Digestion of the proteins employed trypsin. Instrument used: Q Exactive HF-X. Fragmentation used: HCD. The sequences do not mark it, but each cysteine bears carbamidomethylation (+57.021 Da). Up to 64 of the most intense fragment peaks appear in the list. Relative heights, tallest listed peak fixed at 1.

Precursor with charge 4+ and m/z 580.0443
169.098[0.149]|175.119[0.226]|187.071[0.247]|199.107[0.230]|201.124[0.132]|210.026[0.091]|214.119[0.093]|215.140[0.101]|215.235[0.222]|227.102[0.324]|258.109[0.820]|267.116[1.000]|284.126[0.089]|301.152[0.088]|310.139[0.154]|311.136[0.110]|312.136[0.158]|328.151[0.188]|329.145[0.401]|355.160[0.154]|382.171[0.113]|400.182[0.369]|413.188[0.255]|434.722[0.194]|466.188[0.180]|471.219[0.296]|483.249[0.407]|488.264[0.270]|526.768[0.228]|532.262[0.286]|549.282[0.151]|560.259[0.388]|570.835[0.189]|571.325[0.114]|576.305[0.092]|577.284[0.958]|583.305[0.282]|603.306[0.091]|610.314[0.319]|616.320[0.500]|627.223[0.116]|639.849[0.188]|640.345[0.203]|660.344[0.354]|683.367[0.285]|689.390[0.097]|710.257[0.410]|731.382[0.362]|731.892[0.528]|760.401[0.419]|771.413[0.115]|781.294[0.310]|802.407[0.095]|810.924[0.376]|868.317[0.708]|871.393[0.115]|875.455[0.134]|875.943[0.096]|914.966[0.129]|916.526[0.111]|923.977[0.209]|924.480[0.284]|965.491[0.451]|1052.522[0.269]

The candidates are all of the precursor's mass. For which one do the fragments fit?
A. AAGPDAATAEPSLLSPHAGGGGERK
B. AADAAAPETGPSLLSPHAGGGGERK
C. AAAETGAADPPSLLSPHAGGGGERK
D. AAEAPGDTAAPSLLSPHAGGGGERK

Choice B (AADAAAPETGPSLLSPHAGGGGERK). The number of matched b and y ions is 12 for A, 21 for B, 13 for C and 12 for D.

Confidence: confident, 99%
Interpreted peaks: 169.098 int. AP, 187.071 int. AD, 199.107 int. PE-CO, 201.124 int. SL, 214.119 int. AAA, 227.102 int. PE, 258.109 b3, 301.152 a4, 310.139 int. PET-H2O, 311.136 b4-H2O, 328.151 int. PET, 329.145 b4, 382.171 b5-H2O, 400.182 b5, 434.722 y9++, 471.219 b6, 483.249 y10++, 488.264 y15+++, 526.768 y11++, 583.305 y12++, 616.320 y19+++, 639.849 y13++, 640.345 y13++ isotope, 660.344 y7, 683.367 y14++, 731.382 y8, 731.892 y15++, 760.401 y16++, 802.407 y17-NH3++, 810.924 y17++, 875.455 y18++, 914.966 y19-H2O++, 923.977 y19++, 924.480 y19++ isotope, 965.491 y10, 1052.522 y11